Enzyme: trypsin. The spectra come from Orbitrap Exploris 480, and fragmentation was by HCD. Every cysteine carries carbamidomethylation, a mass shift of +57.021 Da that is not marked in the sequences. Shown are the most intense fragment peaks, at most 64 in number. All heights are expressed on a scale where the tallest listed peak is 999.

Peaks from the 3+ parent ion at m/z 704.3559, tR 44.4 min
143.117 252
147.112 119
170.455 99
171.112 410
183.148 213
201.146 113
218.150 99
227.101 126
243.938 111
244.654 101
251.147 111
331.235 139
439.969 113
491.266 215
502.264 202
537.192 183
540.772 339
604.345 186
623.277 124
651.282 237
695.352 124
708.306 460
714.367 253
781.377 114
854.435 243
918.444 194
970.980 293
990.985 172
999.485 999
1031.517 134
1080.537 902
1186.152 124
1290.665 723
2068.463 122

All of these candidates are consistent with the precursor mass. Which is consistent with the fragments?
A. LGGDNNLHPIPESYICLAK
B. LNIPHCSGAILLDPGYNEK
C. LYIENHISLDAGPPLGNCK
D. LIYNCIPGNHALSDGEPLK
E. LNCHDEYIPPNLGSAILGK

Choice A, LGGDNNLHPIPESYICLAK.

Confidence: 0.99
Ion assignments: 999.49 -> y18^2+, 1080.54 -> y9, 1290.67 -> y11, 171.11 -> b2, 540.77 -> y9^2+, 970.98 -> y17^2+, 714.37 -> y12^2+, 143.12 -> a2, 854.44 -> y7, 491.27 -> y4, 918.44 -> b9, 604.35 -> y5, 990.99 -> y18-NH3^2+, 331.24 -> y3, 1031.52 -> b10, 227.10 -> int. PE, 147.11 -> y1, 251.15 -> int. LH, 218.15 -> y2